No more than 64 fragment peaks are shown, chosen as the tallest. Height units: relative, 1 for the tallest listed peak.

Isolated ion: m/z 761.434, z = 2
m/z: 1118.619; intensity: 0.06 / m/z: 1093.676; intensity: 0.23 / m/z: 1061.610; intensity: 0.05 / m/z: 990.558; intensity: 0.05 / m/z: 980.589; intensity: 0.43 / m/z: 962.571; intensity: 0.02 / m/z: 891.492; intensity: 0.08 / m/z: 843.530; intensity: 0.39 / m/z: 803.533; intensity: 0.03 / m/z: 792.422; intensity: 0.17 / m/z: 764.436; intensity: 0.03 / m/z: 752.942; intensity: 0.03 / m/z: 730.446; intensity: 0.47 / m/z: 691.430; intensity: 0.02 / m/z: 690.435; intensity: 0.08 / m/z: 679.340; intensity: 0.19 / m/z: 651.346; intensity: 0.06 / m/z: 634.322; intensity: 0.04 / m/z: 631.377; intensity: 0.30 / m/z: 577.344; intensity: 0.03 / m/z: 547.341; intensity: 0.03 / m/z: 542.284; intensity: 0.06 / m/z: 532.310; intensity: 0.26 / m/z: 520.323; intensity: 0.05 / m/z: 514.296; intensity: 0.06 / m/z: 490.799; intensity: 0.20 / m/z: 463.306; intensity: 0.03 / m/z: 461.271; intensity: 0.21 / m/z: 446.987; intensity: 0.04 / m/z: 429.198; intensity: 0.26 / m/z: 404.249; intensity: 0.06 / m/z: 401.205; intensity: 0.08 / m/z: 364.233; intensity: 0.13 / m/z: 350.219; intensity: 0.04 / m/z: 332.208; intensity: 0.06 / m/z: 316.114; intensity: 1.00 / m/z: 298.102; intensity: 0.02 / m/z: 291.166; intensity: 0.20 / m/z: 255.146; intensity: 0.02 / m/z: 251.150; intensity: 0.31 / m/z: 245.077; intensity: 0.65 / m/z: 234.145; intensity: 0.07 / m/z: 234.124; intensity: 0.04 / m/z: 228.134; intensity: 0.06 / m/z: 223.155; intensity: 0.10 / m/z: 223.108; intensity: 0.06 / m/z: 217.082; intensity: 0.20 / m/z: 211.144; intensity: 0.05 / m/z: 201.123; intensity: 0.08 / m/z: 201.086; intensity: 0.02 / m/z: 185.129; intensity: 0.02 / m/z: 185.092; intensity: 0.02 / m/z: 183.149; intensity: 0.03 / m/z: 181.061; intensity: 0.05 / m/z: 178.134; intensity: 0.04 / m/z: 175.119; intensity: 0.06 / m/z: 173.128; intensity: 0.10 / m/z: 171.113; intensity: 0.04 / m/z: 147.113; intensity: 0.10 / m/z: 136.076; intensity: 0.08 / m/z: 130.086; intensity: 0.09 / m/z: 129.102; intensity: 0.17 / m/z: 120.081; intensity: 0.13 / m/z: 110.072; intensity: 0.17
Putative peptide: DEAILHLVVAGLGSK
Assignment confidence: 0.99
Mods: none
Chemical formula: C68H116N18O21
Theoretical neutral mass: 1520.8562 Da
Share of listed intensity explained: 85%
Cleavages seen: 13 of 14
Fragment ions:
mz,ion
110.072,imm(H)
129.102,y(1)-H2O
130.086,y(1)-NH3
147.113,y(1)
171.113,internal-VA
185.129,internal-AI
201.086,internal-EA
217.082,a(2)
223.155,internal-LH-CO
228.134,internal-VAG
234.145,y(2)
245.077,b(2)
251.150,internal-LH
291.166,y(3)
298.102,b(3)-H2O
316.114,b(3)
350.219,internal-HLV
364.233,internal-ILH
401.205,a(4)
404.249,y(4)
429.198,b(4)
461.271,y(5)
490.799,y(10)^2+
514.296,y(6)-H2O
532.310,y(6)
542.284,b(5)
547.341,y(11)^2+
631.377,y(7)
651.346,a(6)
679.340,b(6)
730.446,y(8)
792.422,b(7)
843.530,y(9)
891.492,b(8)
962.571,y(10)-H2O
980.589,y(10)
990.558,b(9)
1093.676,y(11)
1118.619,b(11)

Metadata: The sample analysed here came from Homo sapiens. Precursor fragmentation: HCD.